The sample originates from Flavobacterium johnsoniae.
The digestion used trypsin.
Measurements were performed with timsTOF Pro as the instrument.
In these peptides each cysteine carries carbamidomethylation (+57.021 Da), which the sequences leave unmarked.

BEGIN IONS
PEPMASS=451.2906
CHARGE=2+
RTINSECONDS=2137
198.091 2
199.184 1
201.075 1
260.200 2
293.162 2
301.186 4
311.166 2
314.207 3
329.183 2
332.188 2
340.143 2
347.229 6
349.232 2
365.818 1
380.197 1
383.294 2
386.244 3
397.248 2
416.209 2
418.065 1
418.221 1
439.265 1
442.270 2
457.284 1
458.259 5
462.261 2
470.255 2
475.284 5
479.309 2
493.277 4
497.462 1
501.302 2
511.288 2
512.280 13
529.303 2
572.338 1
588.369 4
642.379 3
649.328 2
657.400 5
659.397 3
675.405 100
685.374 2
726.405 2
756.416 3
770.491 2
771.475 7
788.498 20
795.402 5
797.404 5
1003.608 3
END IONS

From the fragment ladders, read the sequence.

Neutral mass 900.567 Da (precursor m/z 451.2906, 2+).

y series (read from the C-terminus; start 19.018, water plus a proton):
y2 260.200: +241.182 = a gap that could be K + L/I
y3 347.229: +87.029 = S
y4 475.284: +128.055 = Q
y5 588.369: +113.085 = L/I
y6 675.405: +87.036 = S
y7 788.498: +113.093 = L/I
Last y ion to MH+: 113.08 = L/I

b ions in order from the N-terminus, measured from a proton (1.007):
b ion 314.207: +313.200 = a gap, left open
b ion 642.379: +328.172 = a gap, left open
Difference between MH+ less water and the last b ion: 241.18 = a gap that could be K + L/I

So far the sequence reads LLSLQS[241.182], with masses in place of the unread parts. L is written for L/I.

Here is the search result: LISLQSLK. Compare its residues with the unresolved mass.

Gap 241.182 -> LK (241.179)
Total: 900.564 Da calculated, 900.567 Da from the precursor.

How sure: 99%
Interpreted peaks: 675.405 (y6); 788.498 (y7); 771.475 (y7-NH3); 347.229 (y3); 475.284 (y4); 657.400 (y6-H2O); 458.259 (y4-NH3); 588.369 (y5); 642.379 (b6); 314.207 (b3); 329.183 (int(SLQ)); 770.491 (y7-H2O); 260.200 (y2); 457.284 (y4-H2O); 199.184 (a2)